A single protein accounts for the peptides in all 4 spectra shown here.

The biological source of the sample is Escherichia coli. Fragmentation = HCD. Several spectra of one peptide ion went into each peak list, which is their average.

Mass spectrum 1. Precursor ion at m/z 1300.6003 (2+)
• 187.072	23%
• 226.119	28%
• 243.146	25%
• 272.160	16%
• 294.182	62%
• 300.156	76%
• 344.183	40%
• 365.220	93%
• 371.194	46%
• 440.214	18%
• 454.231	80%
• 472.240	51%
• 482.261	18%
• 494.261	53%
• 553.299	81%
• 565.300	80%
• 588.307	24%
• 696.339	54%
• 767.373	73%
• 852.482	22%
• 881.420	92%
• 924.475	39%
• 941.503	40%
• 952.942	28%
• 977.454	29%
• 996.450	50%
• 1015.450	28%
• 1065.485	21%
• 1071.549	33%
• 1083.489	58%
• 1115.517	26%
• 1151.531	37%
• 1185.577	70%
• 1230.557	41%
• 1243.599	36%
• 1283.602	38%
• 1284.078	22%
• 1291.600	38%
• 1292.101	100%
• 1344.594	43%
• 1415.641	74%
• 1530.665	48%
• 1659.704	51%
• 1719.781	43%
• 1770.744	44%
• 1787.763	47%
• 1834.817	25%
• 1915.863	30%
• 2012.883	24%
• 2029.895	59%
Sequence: DAIATVNKQEDANFSN(deam)NAMAEAFK
Match confidence: very likely
Also possible: none in contention
Peak annotations:
• 187.072	23% (b2+)
• 226.119	28% (?)
• 243.146	25% (int. NK)
• 272.160	16% (a3+)
• 294.182	62% (y2+)
• 300.156	76% (b3+)
• 344.183	40% (?)
• 365.220	93% (y3+)
• 371.194	46% (b4+)
• 440.214	18% (?)
• 454.231	80% (b5-H2O+)
• 472.240	51% (b5+)
• 482.261	18% (?)
• 494.261	53% (y4+)
• 553.299	81% (b6-H2O+)
• 565.300	80% (y5+)
• 588.307	24% (?)
• 696.339	54% (y6+)
• 767.373	73% (y7+)
• 852.482	22% (?)
• 881.420	92% (y8+)
• 924.475	39% (b9-NH3+)
• 941.503	40% (b9+)
• 952.942	28% (b18++)
• 977.454	29% (?)
• 996.450	50% (y9+)
• 1015.450	28% (y18++)
• 1065.485	21% (?)
• 1071.549	33% (?)
• 1083.489	58% (y10+)
• 1115.517	26% (y20++)
• 1151.531	37% (?)
• 1185.577	70% (b11+)
• 1230.557	41% (y11+)
• 1243.599	36% (?)
• 1283.602	38% (?)
• 1284.078	22% (?)
• 1291.600	38% (prec-H2O++)
• 1292.101	100% (prec-NH3++)
• 1344.594	43% (y12+)
• 1415.641	74% (y13+)
• 1530.665	48% (y14+)
• 1659.704	51% (y15+)
• 1719.781	43% (b16+)
• 1770.744	44% (y16-NH3+)
• 1787.763	47% (y16+)
• 1834.817	25% (?)
• 1915.863	30% (y17+)
• 2012.883	24% (y18-NH3+)
• 2029.895	59% (y18+)

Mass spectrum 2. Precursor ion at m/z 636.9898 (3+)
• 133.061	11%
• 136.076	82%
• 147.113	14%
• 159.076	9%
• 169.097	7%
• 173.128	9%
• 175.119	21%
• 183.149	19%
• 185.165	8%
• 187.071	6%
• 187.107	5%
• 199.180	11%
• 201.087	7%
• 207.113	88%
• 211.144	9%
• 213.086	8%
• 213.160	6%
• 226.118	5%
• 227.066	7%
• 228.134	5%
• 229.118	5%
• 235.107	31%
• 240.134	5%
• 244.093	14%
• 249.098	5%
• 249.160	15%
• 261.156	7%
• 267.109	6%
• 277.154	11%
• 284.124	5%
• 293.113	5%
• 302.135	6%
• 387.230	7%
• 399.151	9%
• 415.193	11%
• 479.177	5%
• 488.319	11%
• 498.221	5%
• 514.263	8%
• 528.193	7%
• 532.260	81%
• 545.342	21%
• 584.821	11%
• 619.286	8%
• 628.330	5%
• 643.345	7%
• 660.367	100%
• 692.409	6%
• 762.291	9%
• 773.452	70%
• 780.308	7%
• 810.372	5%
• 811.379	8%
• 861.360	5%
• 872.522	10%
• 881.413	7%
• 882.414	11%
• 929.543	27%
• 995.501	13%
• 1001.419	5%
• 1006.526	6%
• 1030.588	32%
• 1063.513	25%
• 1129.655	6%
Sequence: AYEDAETVTGVIN(deam)GKVKGG
Match confidence: near certain
Also possible: none in contention
Peak annotations:
• 133.061	11% (y2+)
• 136.076	82% (imm. Y)
• 147.113	14% (?)
• 159.076	9% (int. TG)
• 169.097	7% (?)
• 173.128	9% (?)
• 175.119	21% (?)
• 183.149	19% (?)
• 185.165	8% (int. VI-CO)
• 187.071	6% (int. DA)
• 187.107	5% (?)
• 199.180	11% (?)
• 201.087	7% (int. AE)
• 207.113	88% (a2+)
• 211.144	9% (?)
• 213.086	8% (?)
• 213.160	6% (int. VI)
• 226.118	5% (?)
• 227.066	7% (?)
• 228.134	5% (?)
• 229.118	5% (int. IN(deam))
• 235.107	31% (b2+)
• 240.134	5% (?)
• 244.093	14% (?)
• 249.098	5% (?)
• 249.160	15% (?)
• 261.156	7% (y3+)
• 267.109	6% (?)
• 277.154	11% (?)
• 284.124	5% (int. AET-H2O)
• 293.113	5% (int. YE)
• 302.135	6% (int. AET)
• 387.230	7% (y8++)
• 399.151	9% (?)
• 415.193	11% (?)
• 479.177	5% (b4+)
• 488.319	11% (y5+)
• 498.221	5% (?)
• 514.263	8% (?)
• 528.193	7% (?)
• 532.260	81% (?)
• 545.342	21% (y6+)
• 584.821	11% (?)
• 619.286	8% (?)
• 628.330	5% (?)
• 643.345	7% (y7-NH3+)
• 660.367	100% (y7+)
• 692.409	6% (?)
• 762.291	9% (b7-H2O+)
• 773.452	70% (y8+)
• 780.308	7% (b7+)
• 810.372	5% (?)
• 811.379	8% (?)
• 861.360	5% (b8-H2O+)
• 872.522	10% (y9+)
• 881.413	7% (?)
• 882.414	11% (?)
• 929.543	27% (y10+)
• 995.501	13% (?)
• 1001.419	5% (?)
• 1006.526	6% (?)
• 1030.588	32% (y11+)
• 1063.513	25% (?)
• 1129.655	6% (y12+)

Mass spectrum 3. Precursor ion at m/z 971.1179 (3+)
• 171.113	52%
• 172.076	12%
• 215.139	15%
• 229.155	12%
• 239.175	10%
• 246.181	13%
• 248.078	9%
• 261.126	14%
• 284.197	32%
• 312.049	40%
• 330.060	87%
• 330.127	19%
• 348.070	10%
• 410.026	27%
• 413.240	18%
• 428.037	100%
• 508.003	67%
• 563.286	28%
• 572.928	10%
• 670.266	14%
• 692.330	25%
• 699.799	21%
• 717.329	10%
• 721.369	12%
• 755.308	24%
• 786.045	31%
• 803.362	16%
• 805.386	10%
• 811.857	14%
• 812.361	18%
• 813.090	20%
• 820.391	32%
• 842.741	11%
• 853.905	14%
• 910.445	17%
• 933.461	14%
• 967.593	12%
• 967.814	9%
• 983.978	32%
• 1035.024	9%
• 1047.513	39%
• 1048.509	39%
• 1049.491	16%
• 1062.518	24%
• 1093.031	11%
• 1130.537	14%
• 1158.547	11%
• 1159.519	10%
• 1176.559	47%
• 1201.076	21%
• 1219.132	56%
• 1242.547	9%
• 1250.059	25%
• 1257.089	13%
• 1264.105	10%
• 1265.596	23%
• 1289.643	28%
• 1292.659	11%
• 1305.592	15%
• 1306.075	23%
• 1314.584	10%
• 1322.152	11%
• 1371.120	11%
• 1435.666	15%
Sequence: AVIESENS(ph)AERDQLLENLQEGMEVK
Match confidence: very likely
Also possible: none in contention
Peak annotations:
• 171.113	52% (b2+)
• 172.076	12% (?)
• 215.139	15% (?)
• 229.155	12% (y2-NH3+)
• 239.175	10% (?)
• 246.181	13% (y2+)
• 248.078	9% (?)
• 261.126	14% (?)
• 284.197	32% (b3+)
• 312.049	40% (?)
• 330.060	87% (?)
• 330.127	19% (?)
• 348.070	10% (?)
• 410.026	27% (?)
• 413.240	18% (b4+)
• 428.037	100% (?)
• 508.003	67% (?)
• 563.286	28% (y5+)
• 572.928	10% (?)
• 670.266	14% (?)
• 692.330	25% (y6+)
• 699.799	21% (?)
• 717.329	10% (?)
• 721.369	12% (?)
• 755.308	24% (b13++)
• 786.045	31% (?)
• 803.362	16% (y7-NH3+)
• 805.386	10% (?)
• 811.857	14% (b14++)
• 812.361	18% (b14++ iso1)
• 813.090	20% (?)
• 820.391	32% (y7+)
• 842.741	11% (?)
• 853.905	14% (?)
• 910.445	17% (?)
• 933.461	14% (?)
• 967.593	12% (?)
• 967.814	9% (?)
• 983.978	32% (?)
• 1035.024	9% (?)
• 1047.513	39% (y9+)
• 1048.509	39% (y9+ iso1)
• 1049.491	16% (?)
• 1062.518	24% (?)
• 1093.031	11% (y19-H3PO4++)
• 1130.537	14% (?)
• 1158.547	11% (y10-H2O+)
• 1159.519	10% (?)
• 1176.559	47% (y10+)
• 1201.076	21% (y21-H3PO4++)
• 1219.132	56% (?)
• 1242.547	9% (?)
• 1250.059	25% (y21++)
• 1257.089	13% (?)
• 1264.105	10% (?)
• 1265.596	23% (y22-H3PO4++)
• 1289.643	28% (y11+)
• 1292.659	11% (?)
• 1305.592	15% (?)
• 1306.075	23% (y22-NH3++)
• 1314.584	10% (y22++)
• 1322.152	11% (?)
• 1371.120	11% (y23++)
• 1435.666	15% (?)

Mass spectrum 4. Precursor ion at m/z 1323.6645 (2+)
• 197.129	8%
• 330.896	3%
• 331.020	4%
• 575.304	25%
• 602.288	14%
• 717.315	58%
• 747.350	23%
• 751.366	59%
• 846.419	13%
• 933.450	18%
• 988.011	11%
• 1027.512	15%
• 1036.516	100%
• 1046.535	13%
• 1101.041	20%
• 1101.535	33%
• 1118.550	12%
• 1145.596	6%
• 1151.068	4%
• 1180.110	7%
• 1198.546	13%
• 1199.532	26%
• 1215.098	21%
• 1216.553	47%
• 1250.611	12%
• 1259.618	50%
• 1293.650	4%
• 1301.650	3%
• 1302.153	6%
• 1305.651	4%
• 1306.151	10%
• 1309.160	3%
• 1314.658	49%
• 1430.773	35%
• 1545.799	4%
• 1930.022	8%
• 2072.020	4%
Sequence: ASEASRDRVEDATLVLSVGDEVEAK
Match confidence: near certain
Also possible: none in contention
Peak annotations:
• 197.129	8% (?)
• 330.896	3% (?)
• 331.020	4% (?)
• 575.304	25% (y5+)
• 602.288	14% (b6+)
• 717.315	58% (b7+)
• 747.350	23% (y7+)
• 751.366	59% (b14++)
• 846.419	13% (y8+)
• 933.450	18% (y9+)
• 988.011	11% (?)
• 1027.512	15% (b20-H2O++)
• 1036.516	100% (b20++)
• 1046.535	13% (y10+)
• 1101.041	20% (b21++)
• 1101.535	33% (b10+)
• 1118.550	12% (?)
• 1145.596	6% (y11+)
• 1151.068	4% (?)
• 1180.110	7% (y22++)
• 1198.546	13% (b11-H2O+)
• 1199.532	26% (b11-NH3+)
• 1215.098	21% (b23++)
• 1216.553	47% (b11+)
• 1250.611	12% (b24++)
• 1259.618	50% (?)
• 1293.650	4% (?)
• 1301.650	3% (?)
• 1302.153	6% (?)
• 1305.651	4% (?)
• 1306.151	10% (?)
• 1309.160	3% (?)
• 1314.658	49% (prec-H2O++)
• 1430.773	35% (y14+)
• 1545.799	4% (y15+)
• 1930.022	8% (y18+)
• 2072.020	4% (b20+)

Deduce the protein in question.
Small ribosomal subunit protein bS1 (rpsA, P0AG67).

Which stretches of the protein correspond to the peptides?
AYEDAETVTGVINGKVKGG (101-119), AVIESENSAERDQLLENLQEGMEVK (172-196), ASEASRDRVEDATLVLSVGDEVEAK (480-504), DAIATVNKQEDANFSNNAMAEAFK (529-552).

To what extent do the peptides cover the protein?
93 of 557 residues covered (17%).